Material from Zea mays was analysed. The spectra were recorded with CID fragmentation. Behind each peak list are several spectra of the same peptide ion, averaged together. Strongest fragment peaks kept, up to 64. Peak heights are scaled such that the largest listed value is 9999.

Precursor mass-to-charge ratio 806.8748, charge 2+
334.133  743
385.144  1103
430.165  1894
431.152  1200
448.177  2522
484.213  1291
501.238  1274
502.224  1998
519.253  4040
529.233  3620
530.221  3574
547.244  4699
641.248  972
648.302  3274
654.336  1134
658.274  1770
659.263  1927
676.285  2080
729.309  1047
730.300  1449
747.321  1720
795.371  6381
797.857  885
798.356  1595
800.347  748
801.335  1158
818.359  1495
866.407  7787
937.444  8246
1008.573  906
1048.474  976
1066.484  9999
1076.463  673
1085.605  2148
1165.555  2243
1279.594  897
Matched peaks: 648.30 = y5, 795.37 = y6 +F, 866.41 = y7 +A, 937.44 = y8 +A, 1066.48 = y9 +E, 1165.56 = y10 +V, 1279.59 = y11 +N, 334.13 = b3 +EGF, 448.18 = b4 +N, 547.24 = b5 +V, 676.29 = b6 +E, 747.32 = b7 +A, 818.36 = b8 +A, 1048.47 = y9-H2O, 430.17 = b4-H2O, 431.15 = b4-NH3, 529.23 = b5-H2O, 530.22 = b5-NH3, 658.27 = b6-H2O, 659.26 = b6-NH3, 729.31 = b7-H2O, 730.30 = b7-NH3, 800.35 = b8-H2O, 801.34 = b8-NH3, 1076.46 = b10-H2O, 519.25 = a5, 797.86 = p-H2O++, 798.36 = p-NH3++
ID: EGFNVEAAFEC(+57.02)IAR [99%]
Modified residues: carbamidomethylation on C11
Chemical formula: C70H105N19O23S
Monoisotopic mass: 1611.7351 Da
Explained intensity: 88%